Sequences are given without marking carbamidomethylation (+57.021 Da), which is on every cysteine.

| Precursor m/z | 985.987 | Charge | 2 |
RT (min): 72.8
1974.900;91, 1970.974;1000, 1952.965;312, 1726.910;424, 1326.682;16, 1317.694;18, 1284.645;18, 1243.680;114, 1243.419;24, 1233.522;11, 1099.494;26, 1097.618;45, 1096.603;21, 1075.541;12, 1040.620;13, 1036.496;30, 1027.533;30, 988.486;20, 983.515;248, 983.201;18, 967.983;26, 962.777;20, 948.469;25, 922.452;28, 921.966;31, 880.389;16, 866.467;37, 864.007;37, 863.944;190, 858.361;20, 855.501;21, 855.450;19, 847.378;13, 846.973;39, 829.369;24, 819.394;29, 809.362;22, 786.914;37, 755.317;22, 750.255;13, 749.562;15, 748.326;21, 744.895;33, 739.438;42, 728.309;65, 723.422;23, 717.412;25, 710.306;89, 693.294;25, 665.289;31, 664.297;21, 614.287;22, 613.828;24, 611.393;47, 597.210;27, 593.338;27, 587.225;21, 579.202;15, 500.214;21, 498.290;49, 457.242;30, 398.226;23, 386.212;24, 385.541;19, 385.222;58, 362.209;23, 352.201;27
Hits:
1. EDPGDTLFLEDQLIHTK (99%)
Modified residues: none
Theoretical neutral mass: 1969.9633 Da
Explained intensity: 62%
Bonds covered: 8 of 16
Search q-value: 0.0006
From protein: DNA-directed RNA polymerase subunit beta' (rpoC, A5FIJ4)
Residues: 1273-1289
Protein's organism: Flavobacterium johnsoniae
Measured neutral mass: 1969.959 Da
Order not fixed by the main ion series: E1-D2, P3-G4, D5-L7, E10-D11, H15-K17
Ions assigned:
y3 385.22
y5 611.39
y6 739.44
y8 983.52
y9 1096.60
y10 1243.68
y13++ 786.91
y15 1726.91
y15++ 863.94
b7 728.31
y10-NH3++ 613.83
y15-NH3++ 855.45
b6-H2O 597.21
b7-H2O 710.31
b10-H2O 1099.49
prec 1970.97
int. IHT 352.20
int. TLF 362.21

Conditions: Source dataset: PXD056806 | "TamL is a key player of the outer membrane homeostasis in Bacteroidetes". The biological source of the sample is Flavobacterium johnsoniae. Sample conditions: medium: CYE medium. The digest was prepared with trypsin. Instrument | timsTOF Pro.